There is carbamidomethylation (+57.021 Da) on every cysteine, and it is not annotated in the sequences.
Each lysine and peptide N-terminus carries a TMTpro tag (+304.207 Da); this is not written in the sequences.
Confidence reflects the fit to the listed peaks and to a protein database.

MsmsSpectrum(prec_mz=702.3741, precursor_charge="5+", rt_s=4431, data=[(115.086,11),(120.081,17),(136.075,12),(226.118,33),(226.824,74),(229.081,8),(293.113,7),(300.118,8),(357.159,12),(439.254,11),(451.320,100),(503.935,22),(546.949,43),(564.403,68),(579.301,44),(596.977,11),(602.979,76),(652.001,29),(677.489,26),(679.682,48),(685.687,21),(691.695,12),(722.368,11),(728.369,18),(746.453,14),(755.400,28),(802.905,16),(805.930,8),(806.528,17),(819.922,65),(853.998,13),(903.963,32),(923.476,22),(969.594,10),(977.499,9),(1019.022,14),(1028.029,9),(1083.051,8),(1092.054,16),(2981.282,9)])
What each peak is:
ion	m/z
y1 +K	451.32
y2 +I	564.40
y3 +L	677.49
y4 +E	806.53
y5 +Y	969.59
b8(2+)	755.40
b8(3+)	503.94
b9(2+) +E	819.92
b9(3+)	546.95
b10(3+) +P	579.30
b11(2+) +A	903.96
b11(3+)	602.98
b12(2+) +F	977.50
b12(3+)	652.00
b13(2+) +T	1028.03
b13(3+)	685.69
b14(2+) +Q	1092.05
b14(3+)	728.37
b13-18(2+)	1019.02
b14-18(2+)	1083.05
internal-QP	226.12
internal-YE	293.11
internal-PQM	357.16
imm. F	120.08
imm. Y	136.08
Assignment: KYGHNEGDEPAFTQPQMYELIK - very strong
Mods: only the fixed ones
Calculated mass: 3506.8326 Da
Backbone bonds with an ion: 12 of 21
Source protein: oxoglutarate dehydrogenase (succinyl-transferring) (sucA, Q6MJP2)
Location: 420-441
Taxon: Bdellovibrio bacteriovorus

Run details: Species of origin: Bdellovibrio bacteriovorus HD100. Recorded for this sample: strain: HD100 and K-12 MG1655; material: cell pellet; genotype: wild type; medium: Ca/HEPES buffer. Cleavage enzyme: trypsin. The instrument in this experiment was Orbitrap Fusion Lumos.